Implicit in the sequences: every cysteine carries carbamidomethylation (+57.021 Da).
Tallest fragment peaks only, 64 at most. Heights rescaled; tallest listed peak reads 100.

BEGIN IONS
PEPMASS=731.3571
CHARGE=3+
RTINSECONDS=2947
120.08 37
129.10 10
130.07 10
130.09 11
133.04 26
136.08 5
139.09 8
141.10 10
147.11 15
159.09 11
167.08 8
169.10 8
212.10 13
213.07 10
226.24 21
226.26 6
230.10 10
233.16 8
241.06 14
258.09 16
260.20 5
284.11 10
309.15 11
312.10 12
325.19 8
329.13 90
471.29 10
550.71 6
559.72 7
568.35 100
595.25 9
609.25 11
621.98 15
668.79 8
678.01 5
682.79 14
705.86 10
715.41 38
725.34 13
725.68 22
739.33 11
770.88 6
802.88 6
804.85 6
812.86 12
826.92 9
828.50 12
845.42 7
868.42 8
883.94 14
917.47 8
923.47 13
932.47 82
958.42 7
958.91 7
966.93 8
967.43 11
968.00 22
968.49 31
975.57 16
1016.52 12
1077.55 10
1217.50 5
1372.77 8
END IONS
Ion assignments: 568.35 is y5+; 329.13 is b3+; 932.47 is y17++; 715.41 is y6+; 120.08 is Imm-F; 968.49 is y18++ isotope; 133.04 is a1+; 725.68 is p-NH3+++; 968.00 is y18++; 975.57 is y8+; 258.09 is b2+; 621.98 is y17+++; 147.11 is y1+; 883.94 is y16++; 212.10 is internal PN; 923.47 is y17-H2O++; 828.50 is y7+; 1016.52 is y19++; 309.15 is internal PPN; 130.09 is y1-NH3+; 129.10 is y1-H2O+; 471.29 is y4+; 141.10 is internal PA-CO; 230.10 is a2+; 826.92 is y15++; 1372.77 is y13+; 325.19 is internal PNL; 169.10 is internal PA; 1217.50 is b12+; 260.20 is y2+; 678.01 is y19+++
Interpretation: CPAPNLEGGPSVFIFPPNIK with a calcium ion in place of two protons (+37.947 Da); the site is not settled - probable, 90%
Measured neutral mass: 2191.049 Da

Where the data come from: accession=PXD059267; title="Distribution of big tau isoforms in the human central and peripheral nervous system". Organism(s): Homo sapiens. Digestion was done with trypsin. Acquisition details: instrument Orbitrap Exploris 480, fragmentation HCD.